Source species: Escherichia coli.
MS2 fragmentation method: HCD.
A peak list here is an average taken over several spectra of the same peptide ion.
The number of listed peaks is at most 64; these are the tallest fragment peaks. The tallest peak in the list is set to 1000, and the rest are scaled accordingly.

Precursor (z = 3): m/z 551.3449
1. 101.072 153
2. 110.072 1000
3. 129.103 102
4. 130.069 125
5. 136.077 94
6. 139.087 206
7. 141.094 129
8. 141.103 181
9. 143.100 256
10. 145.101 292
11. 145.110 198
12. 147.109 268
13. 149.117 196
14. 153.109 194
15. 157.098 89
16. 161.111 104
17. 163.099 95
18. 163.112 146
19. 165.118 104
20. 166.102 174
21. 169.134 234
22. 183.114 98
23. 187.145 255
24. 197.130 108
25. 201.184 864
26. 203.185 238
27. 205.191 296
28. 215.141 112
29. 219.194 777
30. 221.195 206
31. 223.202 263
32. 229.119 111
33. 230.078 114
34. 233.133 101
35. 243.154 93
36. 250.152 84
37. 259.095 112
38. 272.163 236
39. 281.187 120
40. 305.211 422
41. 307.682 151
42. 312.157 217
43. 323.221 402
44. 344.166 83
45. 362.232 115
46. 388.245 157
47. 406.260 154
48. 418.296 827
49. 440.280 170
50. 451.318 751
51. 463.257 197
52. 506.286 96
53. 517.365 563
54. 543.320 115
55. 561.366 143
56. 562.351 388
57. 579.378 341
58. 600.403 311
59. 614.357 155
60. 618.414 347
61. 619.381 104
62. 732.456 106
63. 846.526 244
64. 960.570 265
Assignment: [iTRAQ8plex]-LVTIDNIQK[iTRAQ8plex]
Confidence: 99%
Competing matches: none
Intensity explained: 31%
Cleavages seen: 7 of 8
Source protein: Chromosomal replication initiator protein DnaA (dnaA, P03004)
Position in protein: 373-381
Taxon: Escherichia coli
Fragment assignments:
ion	m/z
imm(Q)	101.07
whole tag	305.21
b1	418.30
y1	451.32
b2	517.37
y2-H2O	561.37
y2-NH3	562.35
y2	579.38
b3-H2O	600.40
b3	618.41
b5	846.53
b6	960.57